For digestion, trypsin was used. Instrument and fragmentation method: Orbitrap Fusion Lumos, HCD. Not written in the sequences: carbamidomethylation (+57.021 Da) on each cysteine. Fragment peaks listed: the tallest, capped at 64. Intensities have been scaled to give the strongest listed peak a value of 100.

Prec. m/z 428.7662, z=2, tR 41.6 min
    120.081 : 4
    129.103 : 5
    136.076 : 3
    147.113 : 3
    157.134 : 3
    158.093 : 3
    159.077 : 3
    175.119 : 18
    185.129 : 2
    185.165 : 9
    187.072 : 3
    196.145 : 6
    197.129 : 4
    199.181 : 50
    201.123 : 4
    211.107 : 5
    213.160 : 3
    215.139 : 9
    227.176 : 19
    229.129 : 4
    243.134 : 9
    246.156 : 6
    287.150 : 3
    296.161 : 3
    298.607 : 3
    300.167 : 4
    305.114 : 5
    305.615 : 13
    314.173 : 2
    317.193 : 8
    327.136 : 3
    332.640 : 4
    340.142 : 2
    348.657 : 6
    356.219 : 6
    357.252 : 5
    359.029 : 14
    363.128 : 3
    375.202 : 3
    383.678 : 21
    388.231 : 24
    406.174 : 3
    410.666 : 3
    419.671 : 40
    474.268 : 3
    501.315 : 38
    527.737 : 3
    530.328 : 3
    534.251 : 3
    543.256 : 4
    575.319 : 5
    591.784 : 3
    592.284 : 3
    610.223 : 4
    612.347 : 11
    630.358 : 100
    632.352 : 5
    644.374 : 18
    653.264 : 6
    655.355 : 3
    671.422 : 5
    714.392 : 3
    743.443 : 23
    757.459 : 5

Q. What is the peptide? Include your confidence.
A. LLELAAAR (prob. 0.99)

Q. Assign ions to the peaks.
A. y1 +R 175.119; y2 +A 246.156; y3 +A 317.193; y4 +A 388.231; y5 +L 501.315; y6 +E 630.358; y7 +L 743.443; b2 +LL 227.176; b3 +E 356.219; y1-NH3 158.093; y2-NH3 229.129; y3-NH3 300.167; y6-H2O 612.347; a2 199.181; int(LA-CO) 157.134; int(LA) 185.129; int(LE-CO) 215.139; int(LE) 243.134; int(ELA-H2O) 296.161; int(ELA) 314.173

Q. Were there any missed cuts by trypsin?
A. None were missed.

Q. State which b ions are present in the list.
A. b2 and b3.

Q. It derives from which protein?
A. Putative pyruvate, phosphate dikinase regulatory protein (Moth_0606, Q2RKV3), residues 96 to 103; the same sequence is also encoded elsewhere (other genes: 1).

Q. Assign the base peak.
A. The peak at m/z 630.358 is y6: the last 6 residues (ELAAAR), charge 1+.